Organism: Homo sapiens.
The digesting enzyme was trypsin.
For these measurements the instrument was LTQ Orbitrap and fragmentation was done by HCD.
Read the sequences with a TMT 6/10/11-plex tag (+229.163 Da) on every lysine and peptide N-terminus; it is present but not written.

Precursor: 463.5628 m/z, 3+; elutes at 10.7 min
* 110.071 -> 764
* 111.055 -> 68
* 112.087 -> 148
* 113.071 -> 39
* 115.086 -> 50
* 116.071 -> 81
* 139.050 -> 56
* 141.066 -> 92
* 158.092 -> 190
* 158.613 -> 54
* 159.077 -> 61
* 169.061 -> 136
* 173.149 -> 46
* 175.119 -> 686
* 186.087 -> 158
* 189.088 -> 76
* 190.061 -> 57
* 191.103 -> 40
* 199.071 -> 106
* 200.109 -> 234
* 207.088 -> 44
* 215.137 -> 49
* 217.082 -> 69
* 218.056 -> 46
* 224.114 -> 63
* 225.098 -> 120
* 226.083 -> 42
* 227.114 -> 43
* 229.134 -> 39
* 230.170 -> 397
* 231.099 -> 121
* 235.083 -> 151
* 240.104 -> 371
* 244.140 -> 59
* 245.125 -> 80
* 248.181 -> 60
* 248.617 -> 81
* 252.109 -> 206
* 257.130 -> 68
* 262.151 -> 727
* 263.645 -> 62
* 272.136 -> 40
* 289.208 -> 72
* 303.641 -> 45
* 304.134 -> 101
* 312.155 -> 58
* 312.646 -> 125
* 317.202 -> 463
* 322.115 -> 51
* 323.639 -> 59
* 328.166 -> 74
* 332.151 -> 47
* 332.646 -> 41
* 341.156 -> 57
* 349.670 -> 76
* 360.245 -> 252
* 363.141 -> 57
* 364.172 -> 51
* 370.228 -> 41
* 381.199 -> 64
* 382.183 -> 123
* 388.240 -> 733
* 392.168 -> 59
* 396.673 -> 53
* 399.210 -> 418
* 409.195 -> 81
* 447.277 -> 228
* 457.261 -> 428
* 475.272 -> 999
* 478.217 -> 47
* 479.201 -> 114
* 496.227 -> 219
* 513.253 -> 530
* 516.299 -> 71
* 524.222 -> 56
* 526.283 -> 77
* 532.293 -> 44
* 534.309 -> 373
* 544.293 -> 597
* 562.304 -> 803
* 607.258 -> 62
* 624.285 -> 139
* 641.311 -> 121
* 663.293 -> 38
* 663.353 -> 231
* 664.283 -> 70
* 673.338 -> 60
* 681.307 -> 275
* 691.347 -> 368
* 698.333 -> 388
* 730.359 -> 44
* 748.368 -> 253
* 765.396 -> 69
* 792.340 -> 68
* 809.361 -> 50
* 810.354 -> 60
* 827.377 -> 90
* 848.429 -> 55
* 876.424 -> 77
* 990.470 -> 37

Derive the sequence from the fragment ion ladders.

Charge 3+ and m/z 463.5628 put the neutral mass of the precursor at 1387.667 Da.

From a start of water plus a proton (19.018), the y ions read from the C-terminal end:
y1 175.119: +156.101 = R
y2 262.151: +87.032 = S
y3 399.210: +137.059 = H
y4 513.253: +114.043 = N
y5 641.311: +128.058 = Q
y6 698.333: +57.022 = G
y7 827.377: +129.044 = E
Difference between MH+ and the last y ion: 561.30 = an open gap

Here is the b series, read from the N-terminus and starting from a proton (1.007):
b1 317.202: +316.195 = S with the terminal +229.16
b2 388.240: +71.038 = A
b3 475.272: +87.032 = S
b4 562.304: +87.032 = S
b5 691.347: +129.043 = E
b6 748.368: +57.021 = G
b7 876.424: +128.056 = Q
b8 990.470: +114.046 = N
What remains between the final b ion and the whole peptide (MH+, less water)? 380.19 = an open gap

Matched peptide: SASSEGQNHSR. Calculated mass: 1387.664 Da.

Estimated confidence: near certain, 99%
Assignments: 475.272 = b3, 562.304 = b4, 110.071 = immonium H, 388.240 = b2, 262.151 = y2, 175.119 = y1, 544.293 = b4-H2O, 513.253 = y4, 317.202 = b1, 457.261 = b3-H2O, 399.210 = y3, 230.170 = intact tag, 698.333 = y6, 534.309 = a4, 691.347 = b5, 681.307 = y6-NH3, 748.368 = b6, 360.245 = a2, 200.109 = y3^2, 663.353 = a5, 447.277 = a3, 496.227 = y4-NH3, 252.109 = internal NH, 158.092 = y1-NH3, 186.087 = internal GQ, 112.087 = immonium R-NH3, 624.285 = y5-NH3, 312.646 = y5-NH3^2, 382.183 = y3-NH3, 641.311 = y5, 225.098 = internal HS, 199.071 = internal SE-H2O, 141.066 = internal AS-H2O, 827.377 = y7, 248.617 = y4-NH3^2, 245.125 = y2-NH3, 876.424 = b7, 349.670 = y6^2, 189.088 = internal SE-CO, 289.208 = a1, 217.082 = internal SE, 257.130 = y4^2, 381.199 = y3-H2O, 224.114 = internal NH-CO, 159.077 = internal AS, 673.338 = b5-H2O, 810.354 = y7-NH3, 244.140 = y2-H2O, 312.155 = y5-H2O^2, 341.156 = y6-NH3^2, 848.429 = a7, 809.361 = y7-H2O, 730.359 = b6-H2O, 207.088 = internal HS-H2O, 370.228 = b2-H2O, 191.103 = y3-H2O^2, 990.470 = b8